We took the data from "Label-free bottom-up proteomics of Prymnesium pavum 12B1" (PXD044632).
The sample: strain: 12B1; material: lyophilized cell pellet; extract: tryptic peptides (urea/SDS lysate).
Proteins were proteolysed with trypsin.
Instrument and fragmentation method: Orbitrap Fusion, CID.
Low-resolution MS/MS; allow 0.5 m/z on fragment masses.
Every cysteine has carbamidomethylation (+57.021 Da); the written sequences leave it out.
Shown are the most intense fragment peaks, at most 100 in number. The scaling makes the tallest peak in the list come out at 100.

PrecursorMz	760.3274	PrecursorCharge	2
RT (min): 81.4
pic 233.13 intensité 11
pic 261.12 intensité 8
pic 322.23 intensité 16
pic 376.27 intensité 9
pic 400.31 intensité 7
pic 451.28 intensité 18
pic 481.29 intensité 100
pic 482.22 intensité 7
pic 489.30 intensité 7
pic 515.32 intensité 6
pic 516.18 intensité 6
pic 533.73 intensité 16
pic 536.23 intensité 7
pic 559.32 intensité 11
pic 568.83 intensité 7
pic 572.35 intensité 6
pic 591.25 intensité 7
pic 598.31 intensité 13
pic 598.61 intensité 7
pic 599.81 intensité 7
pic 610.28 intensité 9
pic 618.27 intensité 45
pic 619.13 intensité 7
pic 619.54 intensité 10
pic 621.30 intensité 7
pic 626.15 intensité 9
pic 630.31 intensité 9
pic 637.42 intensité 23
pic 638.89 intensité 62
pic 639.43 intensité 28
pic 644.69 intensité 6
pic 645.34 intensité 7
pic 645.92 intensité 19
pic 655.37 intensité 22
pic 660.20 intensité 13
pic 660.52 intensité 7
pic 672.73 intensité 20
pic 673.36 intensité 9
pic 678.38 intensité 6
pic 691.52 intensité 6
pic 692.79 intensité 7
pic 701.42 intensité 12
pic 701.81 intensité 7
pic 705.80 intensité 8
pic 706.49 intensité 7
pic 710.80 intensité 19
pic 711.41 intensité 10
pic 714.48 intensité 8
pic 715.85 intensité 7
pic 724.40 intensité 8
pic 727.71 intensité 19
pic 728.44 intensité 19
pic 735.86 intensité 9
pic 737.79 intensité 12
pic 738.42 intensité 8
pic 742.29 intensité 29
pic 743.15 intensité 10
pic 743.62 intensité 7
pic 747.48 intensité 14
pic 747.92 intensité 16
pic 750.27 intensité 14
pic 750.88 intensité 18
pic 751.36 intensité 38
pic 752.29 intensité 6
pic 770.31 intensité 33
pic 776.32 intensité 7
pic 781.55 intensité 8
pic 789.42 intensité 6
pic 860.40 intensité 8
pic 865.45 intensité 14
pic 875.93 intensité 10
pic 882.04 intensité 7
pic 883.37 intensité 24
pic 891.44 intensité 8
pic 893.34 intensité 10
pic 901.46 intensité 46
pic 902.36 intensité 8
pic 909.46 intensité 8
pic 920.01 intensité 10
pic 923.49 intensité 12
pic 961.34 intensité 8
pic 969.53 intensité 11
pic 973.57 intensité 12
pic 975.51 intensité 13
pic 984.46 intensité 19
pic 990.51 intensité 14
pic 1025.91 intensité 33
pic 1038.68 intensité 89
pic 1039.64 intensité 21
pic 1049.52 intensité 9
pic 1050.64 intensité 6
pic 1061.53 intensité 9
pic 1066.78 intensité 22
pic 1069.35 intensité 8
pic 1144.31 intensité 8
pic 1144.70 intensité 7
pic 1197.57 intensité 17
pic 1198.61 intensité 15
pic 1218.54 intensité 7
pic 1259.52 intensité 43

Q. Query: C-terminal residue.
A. Arginine [R].

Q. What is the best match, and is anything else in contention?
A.
- FIDCTLDGM[Oxidation]FER 99%

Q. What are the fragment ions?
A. 233.13 a2, 261.12 b2, 376.27 b3, 451.28 y3, 536.23 b4, 598.31 y4, 630.31 y10^2+, 637.42 b5, 655.37 y5, 750.27 b6, 751.36 parent-18^2+, 770.31 y6, 865.45 b7 or y7-18, 883.37 y7, 984.46 y8, 1069.35 b9, 1259.52 y10

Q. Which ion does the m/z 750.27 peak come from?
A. m/z 750.27 is due to b6, that is, the first 6 residues (FIDCTL), charge 1+.

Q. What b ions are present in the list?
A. b2, b3, b4, b5, b6 and b9.

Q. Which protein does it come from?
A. Enoyl reductase (ER) domain-containing protein (AB1Y20_017177, A0AB34ICU7), residues 315 to 326.